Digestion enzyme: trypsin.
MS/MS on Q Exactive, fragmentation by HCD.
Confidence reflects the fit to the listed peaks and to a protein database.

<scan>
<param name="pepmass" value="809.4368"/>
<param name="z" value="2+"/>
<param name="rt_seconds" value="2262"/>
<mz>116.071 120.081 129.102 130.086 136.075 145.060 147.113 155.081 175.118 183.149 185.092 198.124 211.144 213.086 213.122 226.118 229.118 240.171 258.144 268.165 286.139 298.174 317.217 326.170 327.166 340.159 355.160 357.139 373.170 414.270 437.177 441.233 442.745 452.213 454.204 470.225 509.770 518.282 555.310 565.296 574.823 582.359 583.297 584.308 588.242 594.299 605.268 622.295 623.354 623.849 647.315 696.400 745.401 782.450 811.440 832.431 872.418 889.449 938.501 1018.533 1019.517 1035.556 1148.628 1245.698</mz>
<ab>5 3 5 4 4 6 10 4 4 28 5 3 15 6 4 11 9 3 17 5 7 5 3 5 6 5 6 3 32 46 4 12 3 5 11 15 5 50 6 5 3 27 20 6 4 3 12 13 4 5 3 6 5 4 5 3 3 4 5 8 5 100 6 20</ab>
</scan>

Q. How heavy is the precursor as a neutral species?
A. The expression (m/z − 1.00728) × 2 evaluates to 1616.859 Da.

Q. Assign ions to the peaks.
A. 129.102: y1-H2O; 130.086: y1-NH3; 145.060: b2; 147.113: y1; 155.081: PG internal; 183.149: PL-CO internal; 185.092: DP-CO internal; 198.124: PQ-CO internal; 211.144: PL internal; 213.086: DP internal; 226.118: PQ internal; 229.118: LD internal; 258.144: b3; 268.165: PGI internal; 286.139: GLD internal; 317.217: y3; 326.170: LDP internal; 340.159: PQN internal; 355.160: b4-H2O; 373.170: b4; 414.270: y4; 452.213: b5-H2O; 454.204: PQNN internal; 470.225: b5; 509.770: y10-NH3 2+; 518.282: y10 2+; 565.296: b6-H2O; 574.823: y11 2+; 582.359: y6; 622.295: PQNNPA internal; 623.354: y12 2+; 696.400: y7; 938.501: y9; 1018.533: y10-NH3; 1035.556: y10; 1245.698: y12

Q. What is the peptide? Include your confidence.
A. SGLDPLPQNNPAPGIK (99%)

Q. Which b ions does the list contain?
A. b2, b3, b4 and b5.

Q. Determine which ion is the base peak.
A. The peak at m/z 1035.556 is assigned to y10, which represents the last 10 residues (PQNNPAPGIK), charge 1+.

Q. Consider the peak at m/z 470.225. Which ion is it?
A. m/z: 470.225 | Ion: b5 | Description: the first 5 residues (SGLDP), charge 1+